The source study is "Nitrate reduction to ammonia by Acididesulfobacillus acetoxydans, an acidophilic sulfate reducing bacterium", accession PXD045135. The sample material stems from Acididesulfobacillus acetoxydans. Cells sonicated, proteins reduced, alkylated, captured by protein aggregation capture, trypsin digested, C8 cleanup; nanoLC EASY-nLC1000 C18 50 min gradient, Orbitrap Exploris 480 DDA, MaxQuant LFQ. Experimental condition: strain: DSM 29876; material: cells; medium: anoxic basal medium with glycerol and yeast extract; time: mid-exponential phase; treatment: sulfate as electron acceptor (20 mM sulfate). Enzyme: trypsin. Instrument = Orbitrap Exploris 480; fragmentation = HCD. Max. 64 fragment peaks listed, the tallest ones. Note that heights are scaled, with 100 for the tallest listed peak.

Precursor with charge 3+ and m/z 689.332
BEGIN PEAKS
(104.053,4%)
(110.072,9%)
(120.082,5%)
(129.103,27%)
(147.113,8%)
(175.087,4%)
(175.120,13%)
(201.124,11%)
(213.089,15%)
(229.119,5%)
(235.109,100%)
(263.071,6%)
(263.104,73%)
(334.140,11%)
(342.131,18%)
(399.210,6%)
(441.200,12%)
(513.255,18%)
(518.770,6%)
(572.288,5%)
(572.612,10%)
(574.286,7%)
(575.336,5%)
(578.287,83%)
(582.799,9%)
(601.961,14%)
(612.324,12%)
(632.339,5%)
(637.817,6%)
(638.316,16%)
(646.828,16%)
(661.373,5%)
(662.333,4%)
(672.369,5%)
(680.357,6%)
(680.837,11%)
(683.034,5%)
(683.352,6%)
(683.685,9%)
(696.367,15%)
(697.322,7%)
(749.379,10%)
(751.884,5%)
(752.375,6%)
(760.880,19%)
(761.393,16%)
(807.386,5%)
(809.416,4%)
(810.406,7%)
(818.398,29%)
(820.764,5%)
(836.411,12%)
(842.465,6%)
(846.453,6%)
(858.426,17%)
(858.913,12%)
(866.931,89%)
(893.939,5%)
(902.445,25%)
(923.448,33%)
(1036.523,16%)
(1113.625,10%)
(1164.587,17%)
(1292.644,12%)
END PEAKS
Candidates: {"DFAPDEVQQISSHVNHSR": "confident, 99%"}
Chemical formula: C87H132N28O31; Calculated mass: 2064.9613 Da; Intensity explained: 78%; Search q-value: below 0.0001; Residues whose order the peaks leave open: D1-F2, H16-S17
Assigned peaks: 175.12: y1, 399.21: y3, 513.26: y4, 612.32: y5, 749.38: y6, 836.41: y7, 923.45: y8, 1036.52: y9, 518.77: y9++, 1164.59: y10, 582.80: y10++, 1292.64: y11, 646.83: y11++, 696.37: y12++, 760.88: y13++, 818.40: y14++, 866.93: y15++, 578.29: y15+++, 902.45: y16++, 601.96: y16+++, 263.10: b2, 334.14: b3, 574.29: y10-NH3++, 637.82: y11-H2O++, 638.32: y11-NH3++, 751.88: y13-H2O++, 752.38: y13-NH3++, 893.94: y16-NH3++, 235.11: a2, 201.12: int IS, 213.09: int PD, 229.12: int EV, 342.13: int PDE, 441.20: int PDEV, 697.32: int PDEVQQ, 110.07: imm H, 120.08: imm F